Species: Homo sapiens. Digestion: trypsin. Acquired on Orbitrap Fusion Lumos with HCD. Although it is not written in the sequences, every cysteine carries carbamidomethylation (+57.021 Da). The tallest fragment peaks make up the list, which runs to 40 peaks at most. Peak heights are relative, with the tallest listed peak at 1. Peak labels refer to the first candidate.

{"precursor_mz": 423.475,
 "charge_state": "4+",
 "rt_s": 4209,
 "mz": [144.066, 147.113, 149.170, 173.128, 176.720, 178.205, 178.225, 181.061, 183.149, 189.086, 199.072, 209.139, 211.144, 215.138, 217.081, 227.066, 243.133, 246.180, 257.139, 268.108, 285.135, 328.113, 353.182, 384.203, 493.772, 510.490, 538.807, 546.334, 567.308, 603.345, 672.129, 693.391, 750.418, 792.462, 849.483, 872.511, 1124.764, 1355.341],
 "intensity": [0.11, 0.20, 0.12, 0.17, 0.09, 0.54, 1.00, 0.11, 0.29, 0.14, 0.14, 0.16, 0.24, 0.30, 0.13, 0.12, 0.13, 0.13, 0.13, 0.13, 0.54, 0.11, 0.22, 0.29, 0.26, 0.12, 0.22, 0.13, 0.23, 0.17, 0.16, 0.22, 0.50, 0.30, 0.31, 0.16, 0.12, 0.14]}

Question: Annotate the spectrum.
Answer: {"147.113": "y(1)", "215.138": "a(2)", "243.133": "b(2)", "246.180": "y(2)", "384.203": "internal VFH", "493.772": "y(7)^2+", "567.308": "y(8)^2+", "603.345": "y(4)", "750.418": "y(5)", "849.483": "y(6)"}

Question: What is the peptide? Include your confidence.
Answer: {"IEDTVFHVFDK(+114.04)VK": "high"}

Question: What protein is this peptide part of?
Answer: Exosome complex exonuclease RRP44 (DIS3, Q9Y2L1), residues 896 to 908.

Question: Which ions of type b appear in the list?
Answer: b2.